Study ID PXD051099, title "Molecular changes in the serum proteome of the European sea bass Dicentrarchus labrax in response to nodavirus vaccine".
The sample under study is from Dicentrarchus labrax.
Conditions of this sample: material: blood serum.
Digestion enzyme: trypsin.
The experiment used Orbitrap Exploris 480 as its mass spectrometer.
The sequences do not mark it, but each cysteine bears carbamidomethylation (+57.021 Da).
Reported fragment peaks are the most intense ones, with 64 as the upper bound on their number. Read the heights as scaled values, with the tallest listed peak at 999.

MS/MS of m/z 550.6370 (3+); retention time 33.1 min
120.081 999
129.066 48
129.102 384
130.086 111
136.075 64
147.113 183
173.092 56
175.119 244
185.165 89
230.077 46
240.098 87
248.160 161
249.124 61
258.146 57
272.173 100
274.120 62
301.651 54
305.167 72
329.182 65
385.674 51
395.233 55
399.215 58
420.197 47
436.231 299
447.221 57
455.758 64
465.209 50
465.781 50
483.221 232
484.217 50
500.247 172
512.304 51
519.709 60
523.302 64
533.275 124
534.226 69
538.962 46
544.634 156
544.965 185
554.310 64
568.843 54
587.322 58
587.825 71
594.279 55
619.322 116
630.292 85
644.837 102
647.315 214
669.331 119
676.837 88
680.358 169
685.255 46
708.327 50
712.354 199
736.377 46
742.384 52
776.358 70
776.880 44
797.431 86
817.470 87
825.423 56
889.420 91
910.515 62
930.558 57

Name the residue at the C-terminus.
Arginine (R)

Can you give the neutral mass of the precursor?
First m/z − 1.00728, then × 3: 1648.889 Da.

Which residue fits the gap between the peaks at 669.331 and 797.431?
The two peaks differ by 128.100; this matches lysine (K), residue mass 128.095.

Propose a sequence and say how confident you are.
QQEQLLLKDHLER
Match probability: 99%
Next best: n/a

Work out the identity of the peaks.
y_1 (175.119), b_2-NH3 (240.098), y_6++ (399.215), y_7++ (455.758), y_8++ (512.304), precursor-H2O+++ (544.634), precursor-NH3+++ (544.965), y_4 (554.310), y_9++ (568.843), y_5 (669.331), y_6 (797.431), y_7 (910.515)

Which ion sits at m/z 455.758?
What appears at m/z 455.758 is y_7++, namely the last 7 residues (LKDHLER), charge 2+.